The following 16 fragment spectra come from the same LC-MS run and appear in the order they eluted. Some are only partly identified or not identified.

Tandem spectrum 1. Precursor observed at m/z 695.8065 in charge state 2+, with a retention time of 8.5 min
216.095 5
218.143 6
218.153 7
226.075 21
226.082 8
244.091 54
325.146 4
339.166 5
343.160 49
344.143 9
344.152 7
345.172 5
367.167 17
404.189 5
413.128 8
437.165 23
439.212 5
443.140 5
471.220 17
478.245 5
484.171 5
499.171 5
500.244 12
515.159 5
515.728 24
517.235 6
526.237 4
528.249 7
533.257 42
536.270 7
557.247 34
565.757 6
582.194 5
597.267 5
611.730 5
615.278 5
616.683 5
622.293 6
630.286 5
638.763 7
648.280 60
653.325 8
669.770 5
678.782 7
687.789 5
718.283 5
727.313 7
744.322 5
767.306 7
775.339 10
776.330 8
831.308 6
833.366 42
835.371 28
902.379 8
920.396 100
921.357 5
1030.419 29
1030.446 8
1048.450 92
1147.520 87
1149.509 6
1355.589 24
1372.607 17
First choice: NEVQSGQN[+0.9840]GEEAK
Confidence: confident
Also possible: -
Theoretical neutral mass: 1389.6008 Da; Stretches of unproven order: N1-E2, G9-E11, A12-K13
Identified fragments:
m/z 218.15: y2
m/z 533.26: y5
m/z 648.28: y6
m/z 776.33: y7
m/z 833.37: y8
m/z 920.40: y9
m/z 1048.45: y10
m/z 1147.52: y11
m/z 244.09: b2
m/z 343.16: b3
m/z 471.22: b4
m/z 615.28: b6
m/z 902.38: y9-H2O
m/z 1030.45: y10-H2O
m/z 515.73: y10-H2O²⁺
m/z 565.76: y11-NH3²⁺
m/z 226.08: b2-H2O
m/z 325.15: b3-H2O
m/z 597.27: b6-H2O
m/z 216.10: a2

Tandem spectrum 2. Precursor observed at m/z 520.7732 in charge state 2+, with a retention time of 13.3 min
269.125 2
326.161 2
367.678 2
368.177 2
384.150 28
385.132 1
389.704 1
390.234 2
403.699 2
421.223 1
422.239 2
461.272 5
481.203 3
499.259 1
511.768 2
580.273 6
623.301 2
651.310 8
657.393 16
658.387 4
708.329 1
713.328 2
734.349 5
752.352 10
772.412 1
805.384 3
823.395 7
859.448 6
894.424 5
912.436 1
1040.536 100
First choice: QAS[-18.0106]DPVATAAK
Confidence: likely
Also possible: -
Identified fragments:
m/z 390.23: y4
m/z 461.27: y5
m/z 657.39: y7
m/z 772.41: y8
m/z 421.22: y9²⁺
m/z 269.13: b3
m/z 384.15: b4
m/z 481.20: b5
m/z 580.27: b6
m/z 651.31: b7
m/z 752.35: b8
m/z 823.40: b9
m/z 894.42: b10
m/z 734.35: b8-H2O
m/z 805.38: b9-H2O
m/z 511.77: precursor-H2O²⁺
m/z 1040.54: precursor

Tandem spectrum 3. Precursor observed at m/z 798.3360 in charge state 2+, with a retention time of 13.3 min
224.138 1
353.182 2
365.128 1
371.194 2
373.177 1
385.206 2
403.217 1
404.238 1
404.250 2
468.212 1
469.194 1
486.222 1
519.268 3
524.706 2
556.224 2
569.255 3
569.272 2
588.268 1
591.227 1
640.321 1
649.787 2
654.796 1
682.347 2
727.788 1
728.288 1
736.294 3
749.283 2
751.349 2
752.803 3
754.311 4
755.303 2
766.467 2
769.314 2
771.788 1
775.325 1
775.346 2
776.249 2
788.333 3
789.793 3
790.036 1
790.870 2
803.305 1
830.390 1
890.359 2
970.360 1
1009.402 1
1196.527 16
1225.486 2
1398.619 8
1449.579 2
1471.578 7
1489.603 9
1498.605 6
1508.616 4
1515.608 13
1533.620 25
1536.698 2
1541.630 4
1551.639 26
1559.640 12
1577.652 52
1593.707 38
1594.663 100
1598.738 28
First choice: QIEDTTSDYDKEK with an aluminium ion in place of three protons (+23.958 Da); the site is not settled
Confidence: possible
Also possible: -
Identified fragments:
m/z 404.25: y3
m/z 519.27: y4
m/z 682.35: y5
m/z 1009.40: y8
m/z 1225.49: y10
m/z 371.19: b3
m/z 486.22: b4
m/z 775.35: b7
m/z 1449.58: b12
m/z 803.31: y6-H2O
m/z 890.36: y7-H2O
m/z 224.14: b2-H2O
m/z 353.18: b3-H2O
m/z 468.21: b4-H2O
m/z 469.19: b4-NH3
m/z 569.26: b5-H2O

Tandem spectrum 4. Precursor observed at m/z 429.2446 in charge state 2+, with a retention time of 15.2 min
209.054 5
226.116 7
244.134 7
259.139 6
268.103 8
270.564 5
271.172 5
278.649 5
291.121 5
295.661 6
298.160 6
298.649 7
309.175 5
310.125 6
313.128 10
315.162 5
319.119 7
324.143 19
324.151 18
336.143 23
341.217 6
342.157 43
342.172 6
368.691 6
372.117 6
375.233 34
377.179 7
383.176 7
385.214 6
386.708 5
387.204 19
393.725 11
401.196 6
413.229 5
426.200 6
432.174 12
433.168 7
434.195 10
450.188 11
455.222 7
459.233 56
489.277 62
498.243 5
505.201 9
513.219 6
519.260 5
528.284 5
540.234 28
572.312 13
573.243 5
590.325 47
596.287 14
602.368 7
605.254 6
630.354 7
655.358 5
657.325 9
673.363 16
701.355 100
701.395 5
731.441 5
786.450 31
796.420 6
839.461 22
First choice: ALT[-18.0106]TNVTR
Confidence: likely
Also possible: ALTT[-18.0106]NVTR (unlikely)
Same sequence; the site is what is uncertain.
Identified fragments (best match):
m/z 375.23: y3
m/z 489.28: y4
m/z 590.33: y5
m/z 295.66: y5²⁺
m/z 673.36: y6
m/z 786.45: y7
m/z 393.73: y7²⁺
m/z 259.14: y2-NH3
m/z 572.31: y5-H2O
m/z 655.36: y6-H2O
m/z 385.21: y7-NH3²⁺

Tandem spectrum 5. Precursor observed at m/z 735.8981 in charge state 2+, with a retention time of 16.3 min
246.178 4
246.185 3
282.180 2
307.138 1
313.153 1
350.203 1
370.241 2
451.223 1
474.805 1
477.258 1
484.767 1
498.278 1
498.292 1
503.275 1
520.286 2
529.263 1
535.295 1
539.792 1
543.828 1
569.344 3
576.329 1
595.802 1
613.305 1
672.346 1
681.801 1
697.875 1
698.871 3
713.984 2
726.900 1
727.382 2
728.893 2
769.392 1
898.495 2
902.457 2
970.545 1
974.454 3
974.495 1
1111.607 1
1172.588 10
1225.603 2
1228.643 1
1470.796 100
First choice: K[+57.0215]IAQAEAQAAADVK
Confidence: unlikely
Also possible: -
Identified fragments:
m/z 246.18: y2
m/z 503.28: y5
m/z 902.46: y9
m/z 1172.59: y12
m/z 370.24: b3
m/z 498.29: b4
m/z 569.34: b5
m/z 484.77: b9²⁺
m/z 520.29: b10²⁺
m/z 1225.60: b12
m/z 613.31: b12²⁺
m/z 282.18: b2-NH3
m/z 726.90: precursor-H2O²⁺
m/z 727.38: precursor-NH3²⁺

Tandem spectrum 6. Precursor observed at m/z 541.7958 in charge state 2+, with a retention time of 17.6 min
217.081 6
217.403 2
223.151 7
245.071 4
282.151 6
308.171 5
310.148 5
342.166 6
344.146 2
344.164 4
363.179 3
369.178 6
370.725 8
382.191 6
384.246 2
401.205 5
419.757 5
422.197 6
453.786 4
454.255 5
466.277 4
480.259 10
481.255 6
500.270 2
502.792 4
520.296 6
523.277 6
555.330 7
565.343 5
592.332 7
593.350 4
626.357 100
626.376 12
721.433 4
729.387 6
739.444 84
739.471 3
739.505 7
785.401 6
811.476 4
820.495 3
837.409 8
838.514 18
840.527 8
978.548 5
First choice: DEVIATAHVK
Confidence: confident
Also possible: -
Theoretical neutral mass: 1081.5768 Da; Cleavage: one end was not made by the enzyme; Stretches of unproven order: D1-E2, T6-H8, V9-K10
Identified fragments:
m/z 555.33: y5
m/z 626.36: y6
m/z 739.44: y7
m/z 838.51: y8
m/z 419.76: y8²⁺
m/z 344.15: b3
m/z 837.41: b8
m/z 721.43: y7-H2O
m/z 820.50: y8-H2O
m/z 217.08: a2
m/z 308.17: int AHV
m/z 310.15: int TAH

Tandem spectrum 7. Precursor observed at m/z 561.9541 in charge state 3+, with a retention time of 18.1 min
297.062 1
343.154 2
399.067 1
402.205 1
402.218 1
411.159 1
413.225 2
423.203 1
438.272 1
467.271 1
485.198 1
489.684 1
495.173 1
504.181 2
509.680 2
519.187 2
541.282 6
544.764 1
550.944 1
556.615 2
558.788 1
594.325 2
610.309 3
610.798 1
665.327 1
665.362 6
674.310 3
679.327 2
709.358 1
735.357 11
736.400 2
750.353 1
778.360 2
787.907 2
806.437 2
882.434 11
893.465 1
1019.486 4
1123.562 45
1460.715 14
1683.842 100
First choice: none found

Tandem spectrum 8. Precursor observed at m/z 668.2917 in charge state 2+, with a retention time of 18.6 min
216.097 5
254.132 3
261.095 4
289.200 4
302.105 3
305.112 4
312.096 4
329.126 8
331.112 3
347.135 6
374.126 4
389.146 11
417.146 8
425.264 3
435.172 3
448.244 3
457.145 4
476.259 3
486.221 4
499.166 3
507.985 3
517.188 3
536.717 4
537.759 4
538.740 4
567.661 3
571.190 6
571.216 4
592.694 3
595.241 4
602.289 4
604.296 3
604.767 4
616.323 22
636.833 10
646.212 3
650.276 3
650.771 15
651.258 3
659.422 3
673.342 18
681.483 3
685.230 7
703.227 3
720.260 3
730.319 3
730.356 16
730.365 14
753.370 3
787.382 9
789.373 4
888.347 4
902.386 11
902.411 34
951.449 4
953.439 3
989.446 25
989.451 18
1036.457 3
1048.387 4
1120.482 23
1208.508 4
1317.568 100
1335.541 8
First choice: QSMSN[+0.9840]GGGPAC[+57.0215]LR
Confidence: confident
Also possible: -
Theoretical neutral mass: 1334.5707 Da; Stretches of unproven order: Q1-S2, P9-A10, L12-R13
Identified fragments:
m/z 616.32: y5
m/z 673.34: y6
m/z 730.37: y7
m/z 787.38: y8
m/z 902.41: y9
m/z 989.45: y10
m/z 1120.48: y11
m/z 216.10: b2
m/z 347.14: b3
m/z 720.26: b8
m/z 888.35: b10
m/z 1048.39: b11
m/z 486.22: y10-H2O²⁺
m/z 329.13: b3-H2O
m/z 417.15: b4-NH3
m/z 646.21: b7-NH3
m/z 703.23: b8-NH3

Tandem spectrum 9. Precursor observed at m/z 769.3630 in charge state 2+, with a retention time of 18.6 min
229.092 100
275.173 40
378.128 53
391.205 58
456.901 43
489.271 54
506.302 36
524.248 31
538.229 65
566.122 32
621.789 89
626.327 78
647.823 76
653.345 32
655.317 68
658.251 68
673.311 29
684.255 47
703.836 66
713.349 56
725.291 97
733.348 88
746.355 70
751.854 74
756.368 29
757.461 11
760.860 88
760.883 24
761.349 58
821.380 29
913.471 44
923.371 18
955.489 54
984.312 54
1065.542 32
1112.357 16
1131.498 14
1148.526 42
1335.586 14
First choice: GGNPEQSIEHVDAGK
Confidence: likely
Also possible: -
Identified fragments:
m/z 275.17: y3
m/z 489.27: y5
m/z 626.33: y6
m/z 955.49: y9
m/z 655.32: y12²⁺
m/z 229.09: b3
m/z 1148.53: b11
m/z 1065.54: y10-H2O
m/z 703.84: y13-NH3²⁺
m/z 1131.50: b11-NH3
m/z 760.86: precursor-NH3²⁺

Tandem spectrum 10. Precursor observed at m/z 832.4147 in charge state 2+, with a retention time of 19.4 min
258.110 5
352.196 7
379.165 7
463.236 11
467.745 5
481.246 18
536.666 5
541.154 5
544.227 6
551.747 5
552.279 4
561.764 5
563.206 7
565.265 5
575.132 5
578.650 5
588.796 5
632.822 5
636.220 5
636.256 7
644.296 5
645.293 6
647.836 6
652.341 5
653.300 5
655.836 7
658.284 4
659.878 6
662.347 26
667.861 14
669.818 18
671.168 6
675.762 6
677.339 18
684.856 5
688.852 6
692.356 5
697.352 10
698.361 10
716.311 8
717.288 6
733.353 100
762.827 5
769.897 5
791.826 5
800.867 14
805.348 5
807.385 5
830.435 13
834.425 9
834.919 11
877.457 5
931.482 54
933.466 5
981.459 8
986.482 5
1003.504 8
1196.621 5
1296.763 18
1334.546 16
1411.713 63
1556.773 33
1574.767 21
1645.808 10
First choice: TTTTTRPATPPANTYA
Confidence: probable
Also possible: -
Theoretical neutral mass: 1662.8213 Da; Cleavage: one end was not made by the enzyme; Stretches of unproven order: T1-R6, P7-A8, P10-A12
Identified fragments:
m/z 733.35: y7
m/z 662.35: b6
m/z 830.44: b8
m/z 931.48: b9
m/z 1196.62: b12
m/z 655.84: b13²⁺
m/z 1411.71: b14
m/z 1574.77: b15
m/z 697.35: b14-H2O²⁺
m/z 1556.77: b15-H2O

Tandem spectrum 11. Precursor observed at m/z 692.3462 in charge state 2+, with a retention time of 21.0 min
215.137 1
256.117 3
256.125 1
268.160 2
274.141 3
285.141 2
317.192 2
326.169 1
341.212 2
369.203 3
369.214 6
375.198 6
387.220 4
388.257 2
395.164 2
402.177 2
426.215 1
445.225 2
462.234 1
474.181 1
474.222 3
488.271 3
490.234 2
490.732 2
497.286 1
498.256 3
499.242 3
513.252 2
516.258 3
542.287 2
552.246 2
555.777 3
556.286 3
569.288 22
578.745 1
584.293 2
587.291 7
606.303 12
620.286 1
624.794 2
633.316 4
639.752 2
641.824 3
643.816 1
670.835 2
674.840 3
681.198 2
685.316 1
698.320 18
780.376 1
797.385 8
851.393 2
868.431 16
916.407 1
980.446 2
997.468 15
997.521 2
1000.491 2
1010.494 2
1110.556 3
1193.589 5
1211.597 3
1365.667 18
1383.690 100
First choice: TATLEAVEH[+57.0215]AER
Confidence: likely
Also possible: -
Identified fragments:
m/z 375.20: y3
m/z 569.29: y4
m/z 698.32: y5
m/z 797.39: y6
m/z 868.43: y7
m/z 997.47: y8
m/z 499.24: y8²⁺
m/z 1110.56: y9
m/z 555.78: y9²⁺
m/z 1211.60: y10
m/z 606.30: y10²⁺
m/z 641.82: y11²⁺
m/z 274.14: b3
m/z 387.22: b4
m/z 516.26: b5
m/z 552.25: y4-NH3
m/z 780.38: y6-NH3
m/z 851.39: y7-NH3
m/z 980.45: y8-NH3
m/z 490.23: y8-H2O²⁺
m/z 490.73: y8-NH3²⁺
m/z 1193.59: y10-H2O
m/z 633.32: y11-NH3²⁺
m/z 256.13: b3-H2O
m/z 369.21: b4-H2O
m/z 498.26: b5-H2O
m/z 488.27: a5
m/z 1383.69: precursor
m/z 215.14: int TL
m/z 395.16: int EH[+57.0215]A

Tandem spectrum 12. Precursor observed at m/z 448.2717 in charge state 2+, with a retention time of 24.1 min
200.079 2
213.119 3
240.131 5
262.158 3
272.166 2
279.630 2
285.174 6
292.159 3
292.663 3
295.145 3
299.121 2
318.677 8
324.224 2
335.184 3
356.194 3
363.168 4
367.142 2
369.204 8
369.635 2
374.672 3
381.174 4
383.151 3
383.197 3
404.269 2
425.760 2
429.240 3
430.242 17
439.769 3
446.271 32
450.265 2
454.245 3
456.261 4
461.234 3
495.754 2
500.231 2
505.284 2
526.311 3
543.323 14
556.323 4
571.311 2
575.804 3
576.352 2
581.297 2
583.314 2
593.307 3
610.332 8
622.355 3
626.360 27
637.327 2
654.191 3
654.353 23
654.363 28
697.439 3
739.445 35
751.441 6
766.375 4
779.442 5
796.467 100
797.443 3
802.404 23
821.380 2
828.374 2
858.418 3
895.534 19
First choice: VGLT[-18.0106]PTAVR
Confidence: probable
Also possible: -
Theoretical neutral mass: 894.5287 Da; Stretches of unproven order: T6-A7, V8-R9
Identified fragments:
m/z 446.27: y4
m/z 543.32: y5
m/z 272.17: y5²⁺
m/z 626.36: y6
m/z 739.45: y7
m/z 796.47: y8
m/z 622.36: b7
m/z 429.24: y4-NH3
m/z 779.44: y8-NH3
m/z 895.53: precursor

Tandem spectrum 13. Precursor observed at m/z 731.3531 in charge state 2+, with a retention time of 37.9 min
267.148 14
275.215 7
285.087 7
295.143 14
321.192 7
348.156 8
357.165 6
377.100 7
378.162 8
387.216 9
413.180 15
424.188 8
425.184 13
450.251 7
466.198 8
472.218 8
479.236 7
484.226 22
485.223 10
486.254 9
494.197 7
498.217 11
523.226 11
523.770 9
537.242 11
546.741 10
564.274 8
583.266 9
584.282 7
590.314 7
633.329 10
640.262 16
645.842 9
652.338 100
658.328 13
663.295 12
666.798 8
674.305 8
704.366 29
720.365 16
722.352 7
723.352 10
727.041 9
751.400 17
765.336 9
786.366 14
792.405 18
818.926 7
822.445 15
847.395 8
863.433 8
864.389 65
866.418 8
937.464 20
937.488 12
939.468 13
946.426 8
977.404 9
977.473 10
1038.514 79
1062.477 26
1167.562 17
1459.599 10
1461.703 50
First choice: FFETDAVTTQFR
Confidence: confident
Also possible: -
Theoretical neutral mass: 1460.6936 Da; Stretches of unproven order: Q10-R12
Identified fragments:
m/z 450.25: y3
m/z 652.34: y5
m/z 751.40: y6
m/z 822.45: y7
m/z 937.46: y8
m/z 1038.51: y9
m/z 1167.56: y10
m/z 584.28: y10²⁺
m/z 295.14: b2
m/z 424.19: b3
m/z 640.26: b5
m/z 267.15: a2
m/z 722.35: precursor-H2O²⁺
m/z 1461.70: precursor
m/z 378.16: int FET

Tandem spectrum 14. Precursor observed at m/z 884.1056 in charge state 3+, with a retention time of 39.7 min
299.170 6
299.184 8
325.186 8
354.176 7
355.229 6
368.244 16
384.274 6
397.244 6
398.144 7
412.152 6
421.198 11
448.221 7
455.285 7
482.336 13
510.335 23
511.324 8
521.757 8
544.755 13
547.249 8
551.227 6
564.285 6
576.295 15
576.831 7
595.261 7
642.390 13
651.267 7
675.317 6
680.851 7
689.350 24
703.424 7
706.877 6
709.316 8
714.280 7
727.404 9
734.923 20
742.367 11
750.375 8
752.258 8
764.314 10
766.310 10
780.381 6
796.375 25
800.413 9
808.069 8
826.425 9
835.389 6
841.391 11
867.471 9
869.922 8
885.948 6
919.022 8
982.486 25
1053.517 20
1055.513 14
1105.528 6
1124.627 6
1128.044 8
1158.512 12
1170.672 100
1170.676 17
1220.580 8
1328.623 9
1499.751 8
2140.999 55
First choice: VLSPIPGC[+57.0215]TYANPQVASVGYTEAGAK
Confidence: probable
Also possible: -
Theoretical neutral mass: 2649.3109 Da; Cleavage: one end was not made by the enzyme; Stretches of unproven order: V1-P4, P6-N12, P13-V15, S17-V18, G19-Y20, T21-K26
Identified fragments:
m/z 576.30: y6
m/z 796.38: y8
m/z 982.49: y10
m/z 1053.52: y11
m/z 689.35: y14²⁺
m/z 2141.00: y21
m/z 397.24: b4
m/z 510.34: b5
m/z 680.85: y14-NH3²⁺
m/z 482.34: a5
m/z 299.17: int QVA
m/z 325.19: int PQV

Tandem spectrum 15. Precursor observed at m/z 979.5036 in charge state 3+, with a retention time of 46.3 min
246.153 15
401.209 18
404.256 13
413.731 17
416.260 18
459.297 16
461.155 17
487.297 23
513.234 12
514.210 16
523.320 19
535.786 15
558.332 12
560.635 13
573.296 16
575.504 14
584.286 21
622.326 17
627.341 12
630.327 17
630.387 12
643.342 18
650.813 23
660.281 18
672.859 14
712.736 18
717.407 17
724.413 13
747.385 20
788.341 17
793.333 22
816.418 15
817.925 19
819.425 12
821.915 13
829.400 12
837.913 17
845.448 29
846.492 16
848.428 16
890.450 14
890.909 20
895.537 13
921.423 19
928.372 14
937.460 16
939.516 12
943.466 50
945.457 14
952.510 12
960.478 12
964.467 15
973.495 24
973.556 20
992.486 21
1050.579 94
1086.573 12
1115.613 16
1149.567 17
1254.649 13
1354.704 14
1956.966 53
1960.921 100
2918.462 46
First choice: EEGLPLNVVVPEEDAPTATEQSAAAVAAR selected as M+2
Confidence: possible
Also possible: -
Identified fragments:
m/z 246.15: y2
m/z 416.26: y4
m/z 487.30: y5
m/z 558.33: y6
m/z 973.50: y10
m/z 573.30: y12²⁺
m/z 992.49: y20²⁺
m/z 1050.58: b10
m/z 413.73: y9-H2O²⁺

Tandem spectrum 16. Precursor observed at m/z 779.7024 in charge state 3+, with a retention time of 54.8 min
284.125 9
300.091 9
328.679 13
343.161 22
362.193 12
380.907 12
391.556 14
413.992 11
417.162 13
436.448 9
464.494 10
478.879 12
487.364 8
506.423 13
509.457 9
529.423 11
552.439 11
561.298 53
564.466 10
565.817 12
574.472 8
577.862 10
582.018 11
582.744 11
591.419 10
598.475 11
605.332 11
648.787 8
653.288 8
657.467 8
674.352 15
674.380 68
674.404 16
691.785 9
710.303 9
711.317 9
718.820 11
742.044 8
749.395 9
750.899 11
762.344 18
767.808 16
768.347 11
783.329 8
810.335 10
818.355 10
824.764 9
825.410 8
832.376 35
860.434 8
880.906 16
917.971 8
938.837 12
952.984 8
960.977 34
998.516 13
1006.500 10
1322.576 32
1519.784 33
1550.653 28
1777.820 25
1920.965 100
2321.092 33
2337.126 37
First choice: DSDVSNSLPDGVLDNILISDAR + a sodium ion in place of a proton (+21.982 Da) (site open)
Confidence: possible
Also possible: -
Identified fragments:
m/z 561.30: y5
m/z 674.38: y6
m/z 1519.78: y14
m/z 860.43: y16²⁺
m/z 1920.97: y18
m/z 960.98: y18²⁺
m/z 417.16: b4
m/z 818.36: b8
m/z 1550.65: b15
m/z 998.52: y9-H2O
m/z 2337.13: precursor
m/z 343.16: int LDN

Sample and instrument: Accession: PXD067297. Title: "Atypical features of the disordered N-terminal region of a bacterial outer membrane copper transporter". organism=Caulobacter vibrioides NA1000. Caulobacter vibrioides strains with mutated or truncated PcoB (outer membrane copper transporter) and PcoA were compared by proteomics of periplasmic/outer membrane fractions. The study asks how the PcoB N-terminal domain affects PcoA and PcoB abundance and stability. Protein digestion was performed with trypsin. Mass spectrometer used: timsTOF Pro.